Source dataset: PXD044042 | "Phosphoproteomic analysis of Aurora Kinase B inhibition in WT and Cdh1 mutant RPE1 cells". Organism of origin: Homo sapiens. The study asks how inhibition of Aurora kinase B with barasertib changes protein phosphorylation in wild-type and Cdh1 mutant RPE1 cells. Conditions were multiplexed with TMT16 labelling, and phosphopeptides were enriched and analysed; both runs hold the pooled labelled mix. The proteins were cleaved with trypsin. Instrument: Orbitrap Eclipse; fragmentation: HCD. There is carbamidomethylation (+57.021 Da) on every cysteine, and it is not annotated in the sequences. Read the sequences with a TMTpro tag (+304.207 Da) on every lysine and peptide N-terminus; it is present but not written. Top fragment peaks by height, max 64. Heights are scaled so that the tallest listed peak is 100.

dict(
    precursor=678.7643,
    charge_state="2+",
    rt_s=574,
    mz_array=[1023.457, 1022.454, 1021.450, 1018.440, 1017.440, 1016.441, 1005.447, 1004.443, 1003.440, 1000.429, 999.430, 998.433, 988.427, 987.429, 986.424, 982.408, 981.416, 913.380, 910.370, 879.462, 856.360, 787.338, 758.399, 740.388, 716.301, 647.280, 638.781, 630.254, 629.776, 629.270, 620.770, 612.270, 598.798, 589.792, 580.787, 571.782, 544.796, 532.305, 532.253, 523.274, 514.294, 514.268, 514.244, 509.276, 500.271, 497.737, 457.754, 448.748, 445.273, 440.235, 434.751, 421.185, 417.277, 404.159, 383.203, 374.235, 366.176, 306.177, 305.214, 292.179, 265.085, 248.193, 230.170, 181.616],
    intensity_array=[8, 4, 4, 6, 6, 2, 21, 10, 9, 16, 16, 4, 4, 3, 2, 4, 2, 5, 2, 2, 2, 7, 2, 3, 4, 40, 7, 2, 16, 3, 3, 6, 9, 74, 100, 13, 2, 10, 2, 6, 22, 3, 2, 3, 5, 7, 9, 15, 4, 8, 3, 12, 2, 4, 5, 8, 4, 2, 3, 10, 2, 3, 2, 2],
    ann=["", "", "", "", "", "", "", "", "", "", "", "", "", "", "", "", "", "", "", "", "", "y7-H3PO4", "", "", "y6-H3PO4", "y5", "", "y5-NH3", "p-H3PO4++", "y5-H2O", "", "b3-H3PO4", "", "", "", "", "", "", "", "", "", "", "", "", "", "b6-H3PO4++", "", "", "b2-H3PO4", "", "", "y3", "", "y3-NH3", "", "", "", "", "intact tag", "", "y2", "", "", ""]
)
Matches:
1) S(ph)AS(ph)PERMD | high, 99%
Precursor mass error: -1.0 ppm; Explained intensity: 19%; Cleavages seen: 3 of 7; Protein: Serine/arginine-rich splicing factor 7 (SRSF7, Q16629); Protein positions: 231-238; Protein's organism: Homo sapiens; Precursor neutral mass: 1355.514 Da; Residues the ladder does not order: S1-S3, P4-E5, M7-D8